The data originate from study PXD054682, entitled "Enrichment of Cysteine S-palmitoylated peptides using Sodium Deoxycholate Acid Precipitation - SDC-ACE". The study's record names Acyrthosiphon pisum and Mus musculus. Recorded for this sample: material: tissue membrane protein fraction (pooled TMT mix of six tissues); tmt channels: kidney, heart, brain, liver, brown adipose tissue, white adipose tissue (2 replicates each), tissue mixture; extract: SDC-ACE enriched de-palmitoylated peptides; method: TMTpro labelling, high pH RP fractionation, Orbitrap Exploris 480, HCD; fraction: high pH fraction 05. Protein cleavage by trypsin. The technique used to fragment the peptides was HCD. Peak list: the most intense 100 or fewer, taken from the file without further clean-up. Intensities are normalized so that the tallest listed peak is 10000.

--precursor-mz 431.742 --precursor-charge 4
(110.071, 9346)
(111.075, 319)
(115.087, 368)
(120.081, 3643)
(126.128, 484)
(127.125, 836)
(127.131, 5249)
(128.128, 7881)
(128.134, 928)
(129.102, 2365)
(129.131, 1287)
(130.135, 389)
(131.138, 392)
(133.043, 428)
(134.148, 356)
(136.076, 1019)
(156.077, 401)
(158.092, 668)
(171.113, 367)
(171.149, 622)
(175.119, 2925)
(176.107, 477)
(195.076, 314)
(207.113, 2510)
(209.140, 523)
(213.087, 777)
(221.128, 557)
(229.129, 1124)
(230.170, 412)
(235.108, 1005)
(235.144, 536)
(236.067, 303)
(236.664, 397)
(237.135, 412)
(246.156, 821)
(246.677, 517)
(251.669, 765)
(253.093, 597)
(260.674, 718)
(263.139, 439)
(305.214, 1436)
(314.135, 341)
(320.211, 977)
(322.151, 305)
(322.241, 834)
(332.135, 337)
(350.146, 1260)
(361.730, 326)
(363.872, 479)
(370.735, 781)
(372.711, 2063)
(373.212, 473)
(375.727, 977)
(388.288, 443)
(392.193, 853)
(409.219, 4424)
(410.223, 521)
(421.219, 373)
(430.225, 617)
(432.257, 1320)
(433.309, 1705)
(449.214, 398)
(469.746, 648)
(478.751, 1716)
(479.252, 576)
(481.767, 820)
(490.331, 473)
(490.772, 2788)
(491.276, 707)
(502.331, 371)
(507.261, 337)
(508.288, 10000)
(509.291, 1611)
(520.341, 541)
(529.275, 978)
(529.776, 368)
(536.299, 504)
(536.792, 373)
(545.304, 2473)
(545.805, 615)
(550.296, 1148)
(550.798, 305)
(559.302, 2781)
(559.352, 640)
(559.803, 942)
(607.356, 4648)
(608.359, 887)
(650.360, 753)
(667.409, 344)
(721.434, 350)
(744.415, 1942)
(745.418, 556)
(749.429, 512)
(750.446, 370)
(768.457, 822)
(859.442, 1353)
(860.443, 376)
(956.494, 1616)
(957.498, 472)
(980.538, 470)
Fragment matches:
- y4+, 508.288
- immonium H, 110.071
- reporter, 128.128
- reporter, 127.131
- y5+, 607.356
- y3+, 409.219
- immonium F, 120.081
- y1+, 175.119
- b6++, 490.772
- b7++, 559.302
- internal SF-CO, 207.113
- y6++, 372.711
- y6+, 744.415
- y8++, 478.751
- y8+, 956.494
- y4+ 13C, 509.291
- whole tag, 305.214
- y7+, 859.442
- reporter, 129.131
- internal PDH, 350.146
- b7-H2O++, 550.296
- y2-NH3+, 229.129
- immonium Y, 136.076
- internal SF, 235.108
- y9++, 529.275
- b4-H2O++, 375.727
- b7++ 13C, 559.803
- reporter, 128.134
- y5+ 13C, 608.359
- y3-NH3+, 392.193
- reporter, 127.125
- b4+, 768.457
- y2+, 246.156
- b6-H2O++, 481.767
- internal PD, 213.087
- b2-H2O++, 251.669
- b2++, 260.674
- b6++ 13C, 491.276
- y1-NH3+, 158.092
- y8-H2O++, 469.746
- internal DH, 253.093
- y8++ 13C, 479.252
- y6+ 13C, 745.418
- b2+, 520.341
- internal VY-CO, 235.144
- internal HV-CO, 209.140
- y3+ 13C, 410.223
- reporter, 126.128
- y6++ 13C, 373.212
- y8+ 13C, 957.498
- b6+, 980.538
- internal VY, 263.139
- internal HV, 237.135
- internal PDHV, 449.214
- reporter, 131.138
- reporter, 130.135
- y7+ 13C, 860.443
- y7-H2O++, 421.219
- b2-H2O+, 502.331
- b4-H2O+, 750.446
- y9++ 13C, 529.776
- reporter, 134.148
- b3+, 667.409
- internal TPD, 314.135
- immonium H 13C, 111.075
- b7-H2O++ 13C, 550.798
ID: (tmtpro)-KSFTPDHVVYAR
Probability: 95%
Calculated mass: 1722.9378 Da
Intensity explained: 81%
Bond coverage: 10 of 11
Protein: Caveolae-associated protein 1 (Cavin1, O54724)
Position in protein: 301-312
Protein's organism: Mus musculus
Residues whose order the peaks leave open: K1-S2